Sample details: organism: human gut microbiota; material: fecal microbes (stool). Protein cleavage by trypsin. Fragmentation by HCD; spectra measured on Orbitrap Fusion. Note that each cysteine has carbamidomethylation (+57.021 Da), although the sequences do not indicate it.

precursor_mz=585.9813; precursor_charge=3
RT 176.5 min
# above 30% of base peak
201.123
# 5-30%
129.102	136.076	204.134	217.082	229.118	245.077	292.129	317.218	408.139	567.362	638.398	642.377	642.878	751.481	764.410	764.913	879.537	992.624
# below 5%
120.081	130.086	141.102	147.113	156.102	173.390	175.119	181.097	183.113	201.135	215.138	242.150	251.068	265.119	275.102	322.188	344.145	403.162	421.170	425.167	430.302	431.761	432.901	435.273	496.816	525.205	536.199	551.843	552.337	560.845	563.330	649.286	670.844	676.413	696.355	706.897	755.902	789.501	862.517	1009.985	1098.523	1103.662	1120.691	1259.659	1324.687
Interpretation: DIDEYQLQIAHLLGK (0.99)
Mods: none | Precursor mass error: +1.0 ppm | Cleavages seen: 13 of 14 | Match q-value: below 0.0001 | Order not shown by the fragments: D1-I2
Interpreted peaks: y1-H2O (129.102); y1-NH3 (130.086); imm(Y) (136.076); y1 (147.113); a2 (201.123); y2 (204.134); internal DE-CO (217.082); b2 (229.118); internal QL (242.150); internal DE (245.077); internal YQ (292.129); y3 (317.218); internal IAH (322.188); b3 (344.145); internal EYQ-H2O (403.162); internal DEY (408.139); internal EYQ (421.170); y4 (430.302); y8-NH3(2+) (431.761); internal IAHL (435.273); y9(2+) (496.816); internal DEYQ (536.199); y10-NH3(2+) (552.337); y10(2+) (560.845); y5 (567.362); y6 (638.398); y11(2+) (642.377); y11(2+) M+1 (642.878); y12(2+) (706.897); y7 (751.481); y13-NH3(2+) (755.902); y13(2+) (764.410); y13(2+) M+1 (764.913); y8-NH3 (862.517); y8 (879.537); y9 (992.624); y10-NH3 (1103.662); y10 (1120.691)